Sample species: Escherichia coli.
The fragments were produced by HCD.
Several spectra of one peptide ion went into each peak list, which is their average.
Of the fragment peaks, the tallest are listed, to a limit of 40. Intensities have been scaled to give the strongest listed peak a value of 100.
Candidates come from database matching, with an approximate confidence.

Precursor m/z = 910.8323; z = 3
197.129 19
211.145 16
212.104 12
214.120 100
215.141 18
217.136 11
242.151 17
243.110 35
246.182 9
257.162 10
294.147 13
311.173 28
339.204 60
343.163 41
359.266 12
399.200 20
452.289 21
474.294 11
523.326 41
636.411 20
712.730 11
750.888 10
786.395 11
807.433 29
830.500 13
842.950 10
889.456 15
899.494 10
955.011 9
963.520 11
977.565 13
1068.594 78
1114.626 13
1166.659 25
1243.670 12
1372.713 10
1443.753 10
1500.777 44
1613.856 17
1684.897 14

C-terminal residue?
That is lysine (K).

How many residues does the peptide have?
Peptide length = 26 residues.

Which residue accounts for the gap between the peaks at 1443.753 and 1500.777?
The residue mass of glycine (G) is 57.021, which matches the gap of 57.024.

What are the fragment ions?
{"246.182": "y2+", "359.266": "y3+", "474.294": "y4+", "830.500": "y8+", "977.565": "y9+", "1114.626": "y10+", "1243.670": "y11+", "1372.713": "y12+", "1443.753": "y13+", "1500.777": "y14+", "750.888": "y14++", "1613.856": "y15+", "807.433": "y15++", "1684.897": "y16+", "842.950": "y16++", "899.494": "y17++", "963.520": "y18++", "1068.594": "y20++", "1166.659": "y22++", "214.120": "b2+", "399.200": "b4+", "955.011": "y18-NH3++", "257.162": "a3+", "197.129": "int PV", "211.145": "int PL", "212.104": "int NP", "242.151": "int LQ", "243.110": "int GAN", "311.173": "int NPV", "339.204": "int PLQ", "452.289": "int PLQL", "523.326": "int PLQLA", "636.411": "int PLQLAI"}

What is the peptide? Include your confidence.
1) [Carbamyl]-LGANPVPLQLAIGAEEHFTGVVDLVK 99%

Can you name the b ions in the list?
b2 and b4.